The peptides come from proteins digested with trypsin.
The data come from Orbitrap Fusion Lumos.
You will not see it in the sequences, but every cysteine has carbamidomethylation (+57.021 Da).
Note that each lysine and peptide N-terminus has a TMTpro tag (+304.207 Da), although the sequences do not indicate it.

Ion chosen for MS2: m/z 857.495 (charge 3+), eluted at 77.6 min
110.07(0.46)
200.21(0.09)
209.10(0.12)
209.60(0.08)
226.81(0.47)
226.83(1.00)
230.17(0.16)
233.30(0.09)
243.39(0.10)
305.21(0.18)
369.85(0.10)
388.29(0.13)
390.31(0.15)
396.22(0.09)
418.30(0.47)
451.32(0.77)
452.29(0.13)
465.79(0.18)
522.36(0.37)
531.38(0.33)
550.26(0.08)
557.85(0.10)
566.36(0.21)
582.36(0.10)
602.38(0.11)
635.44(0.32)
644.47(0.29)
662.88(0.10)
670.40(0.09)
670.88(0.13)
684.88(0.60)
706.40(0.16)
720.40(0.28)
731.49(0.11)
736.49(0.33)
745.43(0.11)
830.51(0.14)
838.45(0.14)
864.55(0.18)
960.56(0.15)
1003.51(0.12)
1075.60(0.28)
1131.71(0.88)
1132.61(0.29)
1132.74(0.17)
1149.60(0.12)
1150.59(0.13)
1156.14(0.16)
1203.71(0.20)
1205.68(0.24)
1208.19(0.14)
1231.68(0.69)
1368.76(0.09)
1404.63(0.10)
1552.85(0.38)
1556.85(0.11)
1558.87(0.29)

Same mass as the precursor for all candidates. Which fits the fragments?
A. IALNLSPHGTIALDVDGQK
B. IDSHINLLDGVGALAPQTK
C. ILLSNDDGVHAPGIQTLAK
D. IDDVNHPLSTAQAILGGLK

Result: C, ILLSNDDGVHAPGIQTLAK.

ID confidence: confident
Marked peaks: 110.07 imm. H; 209.10 internal HA; 305.21 cleaved tag; 390.31 a1; 396.22 internal PGIQ; 418.30 b1; 451.32 y1; 522.36 y2; 531.38 b2; 566.36 y8++; 635.44 y3; 644.47 b3; 670.40 y10++; 684.88 b10++; 720.40 b11++; 731.49 b4; 736.49 y4; 864.55 y5; 960.56 b6; 1075.60 b7; 1131.71 y8; 1132.61 b8; 1231.68 b9; 1368.76 b10